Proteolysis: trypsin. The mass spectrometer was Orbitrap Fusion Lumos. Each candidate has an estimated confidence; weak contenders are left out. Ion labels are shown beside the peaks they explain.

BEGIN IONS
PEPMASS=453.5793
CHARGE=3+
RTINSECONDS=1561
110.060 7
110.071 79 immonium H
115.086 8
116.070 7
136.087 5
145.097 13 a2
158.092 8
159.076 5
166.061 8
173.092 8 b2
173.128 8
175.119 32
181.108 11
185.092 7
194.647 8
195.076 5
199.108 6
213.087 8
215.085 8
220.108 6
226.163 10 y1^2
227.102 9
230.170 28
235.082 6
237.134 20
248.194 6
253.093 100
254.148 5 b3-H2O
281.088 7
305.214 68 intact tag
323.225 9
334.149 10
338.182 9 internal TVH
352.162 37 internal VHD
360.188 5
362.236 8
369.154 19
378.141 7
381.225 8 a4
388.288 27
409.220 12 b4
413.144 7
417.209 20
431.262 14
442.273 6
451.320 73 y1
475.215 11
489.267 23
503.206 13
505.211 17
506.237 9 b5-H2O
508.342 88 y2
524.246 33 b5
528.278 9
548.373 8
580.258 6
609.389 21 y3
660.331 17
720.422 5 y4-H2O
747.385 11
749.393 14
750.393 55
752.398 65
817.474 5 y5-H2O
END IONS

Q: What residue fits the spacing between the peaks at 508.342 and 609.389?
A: The residue mass of threonine (T) is 101.048, which matches the gap of 101.047.

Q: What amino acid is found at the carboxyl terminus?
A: It is lysine (K).

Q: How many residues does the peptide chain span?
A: The peptide is 10 residues long.

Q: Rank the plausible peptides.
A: {"ATVHDPETGK(tmtpro)": "99%"}

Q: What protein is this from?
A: Isoform 2 of Prolyl 4-hydroxylase subunit alpha-1 (P4ha1, Q60715-2), residues 363 to 372; the same sequence is also encoded elsewhere (other genes: 1).

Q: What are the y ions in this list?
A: y1, y2 and y3.

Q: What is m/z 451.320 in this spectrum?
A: Peak m/z 451.320 -> y1: the last residue (K), charge 1+.